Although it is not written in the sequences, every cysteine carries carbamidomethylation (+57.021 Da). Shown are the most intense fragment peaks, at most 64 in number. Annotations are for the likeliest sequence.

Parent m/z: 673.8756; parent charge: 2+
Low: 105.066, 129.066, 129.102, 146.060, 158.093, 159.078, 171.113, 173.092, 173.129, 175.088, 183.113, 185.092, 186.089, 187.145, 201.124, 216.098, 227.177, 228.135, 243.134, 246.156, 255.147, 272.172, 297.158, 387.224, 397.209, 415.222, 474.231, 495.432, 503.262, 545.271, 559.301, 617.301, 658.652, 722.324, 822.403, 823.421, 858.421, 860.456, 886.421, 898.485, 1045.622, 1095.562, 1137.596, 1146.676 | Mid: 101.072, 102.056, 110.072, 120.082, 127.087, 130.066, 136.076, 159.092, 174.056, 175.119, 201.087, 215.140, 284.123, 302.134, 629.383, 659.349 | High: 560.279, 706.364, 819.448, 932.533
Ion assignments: 101.072: imm. Q, 102.056: imm. E, 120.082: imm. F, 158.093: y1-NH3, 173.092: a2, 175.119: y1, 187.145: int(TL-CO), 201.087: b2, 215.140: int(TL), 227.177: int(LI), 284.123: b3-H2O, 302.134: b3, 387.224: a4, 397.209: b4-H2O, 415.222: b4, 559.301: y4, 706.364: y5, 819.448: y6, 932.533: y7, 1045.622: y8, 1146.676: y9
Best hit: AETLILFQQQR
Assignment confidence: 99%
Modified residues: none
Calculated mass: 1345.7354 Da
Precursor error: +0.9 ppm
Bonds covered: 7 of 10
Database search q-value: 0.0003
From protein: 2-heptyl-3-hydroxy-4(1H)-quinolone synthase (pqsH, Q9I0Q0)
Location: 314-324
Species: Pseudomonas aeruginosa

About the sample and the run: The material is from Pseudomonas aeruginosa BWHPSA046. The sample: strain: PAO1; material: total cell lysate; extract: streptavidin enrichment of desthiobiotin-clicked proteins. Protease: trypsin. Mass spectrometer: Q Exactive Plus. Multiply charged fragments may be listed at their singly charged m/z, since the data were charge-deconvoluted.